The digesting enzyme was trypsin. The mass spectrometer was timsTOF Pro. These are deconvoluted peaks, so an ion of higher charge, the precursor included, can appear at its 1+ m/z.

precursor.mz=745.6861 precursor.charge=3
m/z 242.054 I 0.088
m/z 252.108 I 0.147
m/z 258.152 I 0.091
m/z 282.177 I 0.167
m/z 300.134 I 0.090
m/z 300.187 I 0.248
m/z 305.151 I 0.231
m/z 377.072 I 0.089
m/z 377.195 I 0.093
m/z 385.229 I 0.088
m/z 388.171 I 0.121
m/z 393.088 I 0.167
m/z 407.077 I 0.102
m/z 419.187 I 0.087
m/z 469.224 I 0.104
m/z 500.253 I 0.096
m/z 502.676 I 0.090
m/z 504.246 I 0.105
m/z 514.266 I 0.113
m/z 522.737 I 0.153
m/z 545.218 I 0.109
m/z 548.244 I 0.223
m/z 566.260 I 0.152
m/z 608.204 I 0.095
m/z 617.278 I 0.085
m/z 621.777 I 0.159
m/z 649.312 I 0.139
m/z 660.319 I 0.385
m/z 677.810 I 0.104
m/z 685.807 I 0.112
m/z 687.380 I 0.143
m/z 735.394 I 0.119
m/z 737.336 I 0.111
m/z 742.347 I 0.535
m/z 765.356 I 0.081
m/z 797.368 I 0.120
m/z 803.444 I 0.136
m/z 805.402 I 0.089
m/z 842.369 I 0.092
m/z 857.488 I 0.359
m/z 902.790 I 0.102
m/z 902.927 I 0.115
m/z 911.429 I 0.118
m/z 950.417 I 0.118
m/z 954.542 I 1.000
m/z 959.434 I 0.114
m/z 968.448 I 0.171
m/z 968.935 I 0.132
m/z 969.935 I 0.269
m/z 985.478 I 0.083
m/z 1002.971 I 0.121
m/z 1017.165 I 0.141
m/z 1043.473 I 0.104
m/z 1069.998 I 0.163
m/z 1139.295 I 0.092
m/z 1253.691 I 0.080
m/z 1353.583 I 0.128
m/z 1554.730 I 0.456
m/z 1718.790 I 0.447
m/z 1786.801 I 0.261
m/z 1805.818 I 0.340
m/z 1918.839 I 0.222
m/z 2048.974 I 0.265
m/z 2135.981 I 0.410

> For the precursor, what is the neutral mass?
That works out to 2234.036 Da: (m/z − 1.00728) × 3.

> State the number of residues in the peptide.
Residue count: 19.

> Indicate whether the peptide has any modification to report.
No modifications to list.

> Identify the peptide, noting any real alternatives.
VSIMSYALQAEMNHFHSNR (99%)

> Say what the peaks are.
742.347 y12(2+), 1554.730 y13, 2135.981 y18, 660.319 y5, 2048.974 y17, 1786.801 y15-H2O, 300.187 b3, 1918.839 y16-NH3, 968.448 y16(2+), 282.177 b3-H2O, 621.777 y10(2+), 1353.583 y11-NH3, 797.368 y6, 911.429 y7, 902.927 y15(2+), 959.434 y16-H2O(2+), 685.807 y11(2+), 500.253 b5-H2O